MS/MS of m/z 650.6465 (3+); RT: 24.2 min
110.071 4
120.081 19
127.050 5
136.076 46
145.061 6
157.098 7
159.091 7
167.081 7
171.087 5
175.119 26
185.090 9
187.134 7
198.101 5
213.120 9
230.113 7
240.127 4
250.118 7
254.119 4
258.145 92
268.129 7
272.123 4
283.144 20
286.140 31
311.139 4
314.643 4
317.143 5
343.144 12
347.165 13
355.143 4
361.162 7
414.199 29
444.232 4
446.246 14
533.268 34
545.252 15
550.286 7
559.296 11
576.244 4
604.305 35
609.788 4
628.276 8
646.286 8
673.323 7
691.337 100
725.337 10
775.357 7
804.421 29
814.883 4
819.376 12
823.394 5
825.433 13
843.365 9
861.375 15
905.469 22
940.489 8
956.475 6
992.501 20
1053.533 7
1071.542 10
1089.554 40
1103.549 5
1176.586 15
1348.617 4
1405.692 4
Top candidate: [+57.0215]-DIQMTQSPSTLSASVGDR - 35% / D[+57.0215]IQMTQSPSTLSASVGDR - 35%
The fragments leave the site open.
Precursor neutral mass: 1948.918 Da
Peak annotations under the best match: a1 (145.061), int. VG (157.098), int. SP-18 (167.081), y1 (175.119), int. SP (185.090), int. TQ (230.113), a2 (258.145), b2-18 (268.129), int. SPS (272.123), b2 (286.140), int. TQS (317.143), y3 (347.165), b3 (414.199), y9-18^2+ (444.232), y5 (533.268), y6 (604.305), b5-18 (628.276), b5 (646.286), y7-18 (673.323), y7 (691.337), y8 (804.421), b7-18 (843.365), b7 (861.375), y9 (905.469), y10 (992.501), y11-18 (1071.542), y11 (1089.554), y12 (1176.586), y14 (1405.692)

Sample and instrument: Organism: Homo sapiens. The sample: material: amniotic fluid. Protease for the digest: trypsin. Which instrument? Orbitrap Exploris 480.